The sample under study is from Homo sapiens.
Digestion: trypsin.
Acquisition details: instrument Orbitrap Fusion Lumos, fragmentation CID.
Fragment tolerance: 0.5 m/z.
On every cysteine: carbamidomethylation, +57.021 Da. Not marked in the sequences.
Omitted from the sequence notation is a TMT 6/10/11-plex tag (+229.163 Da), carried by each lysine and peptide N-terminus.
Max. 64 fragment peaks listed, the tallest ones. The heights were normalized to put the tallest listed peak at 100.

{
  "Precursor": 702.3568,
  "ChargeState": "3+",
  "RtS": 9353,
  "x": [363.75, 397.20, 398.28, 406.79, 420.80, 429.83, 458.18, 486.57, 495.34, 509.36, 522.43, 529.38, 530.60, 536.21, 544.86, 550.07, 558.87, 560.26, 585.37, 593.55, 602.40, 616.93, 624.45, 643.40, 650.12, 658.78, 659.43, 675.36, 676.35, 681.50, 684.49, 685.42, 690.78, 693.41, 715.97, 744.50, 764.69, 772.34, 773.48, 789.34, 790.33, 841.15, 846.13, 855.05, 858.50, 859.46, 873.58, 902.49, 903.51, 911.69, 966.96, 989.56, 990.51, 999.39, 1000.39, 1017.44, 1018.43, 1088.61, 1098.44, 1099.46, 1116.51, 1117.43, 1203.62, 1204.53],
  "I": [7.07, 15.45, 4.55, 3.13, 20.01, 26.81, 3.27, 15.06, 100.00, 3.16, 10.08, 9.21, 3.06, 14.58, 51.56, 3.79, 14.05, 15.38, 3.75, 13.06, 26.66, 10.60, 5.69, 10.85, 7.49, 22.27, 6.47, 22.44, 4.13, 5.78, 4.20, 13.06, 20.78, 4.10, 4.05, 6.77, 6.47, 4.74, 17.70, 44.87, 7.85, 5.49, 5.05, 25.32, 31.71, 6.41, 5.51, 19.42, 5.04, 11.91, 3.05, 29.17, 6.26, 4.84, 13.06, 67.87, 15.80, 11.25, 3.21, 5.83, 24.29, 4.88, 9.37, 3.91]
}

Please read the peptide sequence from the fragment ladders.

A neutral mass of 2104.049 Da follows from the precursor at m/z 702.3568 with charge 3+.

Stepping through the y ions from the C-terminus, beginning from water plus a proton (19.018):
y? 397.20: +378.18 = a gap, left open
y? 560.26: +163.06 = Y
y? 675.36: +115.10 = D
y? 789.34: +113.98 = N
y? 902.49: +113.15 = L/I
y? 1017.44: +114.95 = D
y? 1116.51: +99.07 = V
From: last y ion; to: whole peptide (MH+); difference: 988.55 = a gap, left open

b series (read from the N-terminus; start 1.007, a proton):
b? 529.38: +528.37 = a gap consistent with L/I + W, after taking off the terminal +229.16
b? 643.40: +114.02 = N
b? 744.50: +101.10 = T
b? 858.50: +114.00 = N
b? 989.56: +131.06 = M
b? 1088.61: +99.05 = V
b? 1203.62: +115.01 = D

Sequence with mass gaps: (528.37 Da)NTNMVDLNDY(378.18 Da). Each L may be isoleucine.

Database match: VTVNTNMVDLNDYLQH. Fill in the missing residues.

528.37 = [TMT6plex]-VTV (calculated 528.347)
378.18 = LQH (calculated 378.202)
Calculated mass 2104.046 Da; observed 2104.049 Da.

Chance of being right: 0.99
Explained peaks:
397.20: y3
398.28: y3 M+1
429.83: b6++
495.34: b7++
509.36: y8++
529.38: b3
544.86: b8++
558.87: y9++
560.26: y4
602.40: b9++
624.45: y10++
643.40: b4
658.78: b10++
675.36: y5
676.35: y5 M+1
681.50: y11++
715.97: b11++
744.50: b5
772.34: y6-NH3
773.48: b12++
789.34: y6
790.33: y6 M+1
855.05: b13++
858.50: b6
859.46: b6 M+1
902.49: y7
903.51: y7 M+1
911.69: b14++
989.56: b7
990.51: b7 M+1
999.39: y8-H2O
1000.39: y8-NH3
1017.44: y8
1018.43: y8 M+1
1088.61: b8
1099.46: y9-NH3
1116.51: y9
1117.43: y9 M+1
1203.62: b9
1204.53: b9 M+1